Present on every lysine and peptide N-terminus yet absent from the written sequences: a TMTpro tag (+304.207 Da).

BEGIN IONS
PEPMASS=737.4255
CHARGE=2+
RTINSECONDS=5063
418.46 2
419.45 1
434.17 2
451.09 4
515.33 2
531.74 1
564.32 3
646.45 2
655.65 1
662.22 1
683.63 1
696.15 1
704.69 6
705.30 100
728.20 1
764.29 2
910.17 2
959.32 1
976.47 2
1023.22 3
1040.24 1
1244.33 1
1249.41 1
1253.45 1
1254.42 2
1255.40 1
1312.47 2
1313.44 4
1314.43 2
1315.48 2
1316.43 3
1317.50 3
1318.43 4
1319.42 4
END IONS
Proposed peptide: EM[+15.9949]ESLLK
Match probability: 0.90
Intensity explained: 6%; Bonds covered: 2 of 6; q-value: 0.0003; Neutral mass: 1472.836 Da; Stretches of unproven order: E1-L5
Peak labels: 451.09 y1, 564.32 y2, 1023.22 b6

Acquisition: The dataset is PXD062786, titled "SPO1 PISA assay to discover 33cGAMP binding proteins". Taxonomy: Bacillus phage SPO1. Sample conditions: material: phage-infected cell lysate; extract: soluble protein after heat treatment (PISA); multiplexed conditions: buffer control, 3′3′-cGAMP 200 µM, 3′3′-cGG 200 µM; heat gradient 48–58 °C. The peptides result from digestion with trypsin. Peptides were fragmented with CID and the spectra were recorded on Orbitrap Eclipse. Fragment tolerance: 0.5 m/z.